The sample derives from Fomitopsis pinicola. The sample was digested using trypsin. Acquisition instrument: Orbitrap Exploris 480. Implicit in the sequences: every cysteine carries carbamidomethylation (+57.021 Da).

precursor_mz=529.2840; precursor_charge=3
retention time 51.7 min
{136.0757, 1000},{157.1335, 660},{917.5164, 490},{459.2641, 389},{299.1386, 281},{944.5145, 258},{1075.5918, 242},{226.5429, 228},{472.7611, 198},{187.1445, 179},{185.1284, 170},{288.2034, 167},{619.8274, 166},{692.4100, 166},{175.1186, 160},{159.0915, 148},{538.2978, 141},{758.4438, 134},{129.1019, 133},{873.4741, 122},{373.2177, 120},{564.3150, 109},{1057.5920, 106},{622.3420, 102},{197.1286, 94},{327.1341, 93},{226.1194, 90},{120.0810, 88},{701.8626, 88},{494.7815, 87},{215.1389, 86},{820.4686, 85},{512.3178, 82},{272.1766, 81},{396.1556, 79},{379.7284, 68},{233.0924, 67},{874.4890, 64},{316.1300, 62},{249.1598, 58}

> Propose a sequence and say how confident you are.
ALYYSAPQKFEIR (near certain)

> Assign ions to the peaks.
y1 175.1186, y2 288.2034, y4 564.3150, y5 692.4100, y6 820.4686, y7 917.5164, y7^2 459.2641, y8^2 494.7815, y9 1075.5918, y9^2 538.2978, y10^2 619.8274, b2 185.1284, a2 157.1335, int PQ 226.1194, int YY-CO 299.1386, int YY 327.1341, Imm-F 120.0810, Imm-Y 136.0757

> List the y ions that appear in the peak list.
y1, y2, y4, y5, y6, y7, y8, y9 and y10.

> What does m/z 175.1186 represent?
The peak at m/z 175.1186 is assigned to y1, which represents the last residue (R), charge 1+.

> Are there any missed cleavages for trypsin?
1 (after K9).